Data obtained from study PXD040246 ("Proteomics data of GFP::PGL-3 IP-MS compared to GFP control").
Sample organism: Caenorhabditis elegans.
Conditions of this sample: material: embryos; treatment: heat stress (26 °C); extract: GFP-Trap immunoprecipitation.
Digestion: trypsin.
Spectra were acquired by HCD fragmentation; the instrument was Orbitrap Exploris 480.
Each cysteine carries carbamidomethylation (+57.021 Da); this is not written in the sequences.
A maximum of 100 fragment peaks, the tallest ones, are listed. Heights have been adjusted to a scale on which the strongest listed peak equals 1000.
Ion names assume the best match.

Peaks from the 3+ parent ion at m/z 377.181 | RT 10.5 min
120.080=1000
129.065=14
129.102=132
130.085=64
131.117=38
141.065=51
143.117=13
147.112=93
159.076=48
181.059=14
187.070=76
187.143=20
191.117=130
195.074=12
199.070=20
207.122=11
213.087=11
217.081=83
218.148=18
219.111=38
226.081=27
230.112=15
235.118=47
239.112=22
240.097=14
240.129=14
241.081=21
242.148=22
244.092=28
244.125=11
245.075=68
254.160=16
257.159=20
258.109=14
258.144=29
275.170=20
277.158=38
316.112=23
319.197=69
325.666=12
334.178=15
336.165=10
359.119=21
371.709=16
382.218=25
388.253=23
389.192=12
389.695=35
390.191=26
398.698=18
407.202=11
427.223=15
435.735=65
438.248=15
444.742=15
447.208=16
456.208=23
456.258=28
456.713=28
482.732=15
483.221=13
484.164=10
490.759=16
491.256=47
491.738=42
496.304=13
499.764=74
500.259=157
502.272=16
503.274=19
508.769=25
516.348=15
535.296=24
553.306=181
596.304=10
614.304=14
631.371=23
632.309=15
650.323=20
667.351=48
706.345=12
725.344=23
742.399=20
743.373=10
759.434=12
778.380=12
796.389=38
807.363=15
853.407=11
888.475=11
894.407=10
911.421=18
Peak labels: 147.112 is y1 +K, 218.148 is y2 +A, 319.197 is y3 +T, 456.258 is y4 +H, 553.306 is y5 +P, 277.158 is y5++, 667.351 is y6 +N, 334.178 is y6++, 796.389 is y7 +E, 398.698 is y7++, 911.421 is y8 +D, 456.208 is y8++, 491.738 is y9++ +A, 219.111 is b2 +FA, 129.102 is y1-H2O, 130.085 is y1-NH3, 438.248 is y4-H2O, 535.296 is y5-H2O, 650.323 is y6-NH3, 325.666 is y6-NH3++, 778.380 is y7-H2O, 389.695 is y7-H2O++, 390.191 is y7-NH3++, 894.407 is y8-NH3, 447.208 is y8-H2O++, 482.732 is y9-H2O++, 483.221 is y9-NH3++, 191.117 is a2, 159.076 is int. AD-CO, 187.070 is int. AD, 207.122 is int. PH-CO, 217.081 is int. DE-CO, 226.081 is int. EN-H2O, 235.118 is int. PH, 239.112 is int. HT, 244.092 is int. EN, 245.075 is int. DE, 316.112 is int. ADE, 336.165 is int. PHT, 359.119 is int. DEN, 407.202 is int. PHTA, 120.080 is immonium F
Match: FADENPHTAK 0.99
PTMs: none
Monoisotopic mass: 1128.5200 Da
Matched intensity: 70%
Cleavages seen: 9 of 9
Precursor neutral mass: 1128.521 Da
Residues the ladder does not order: none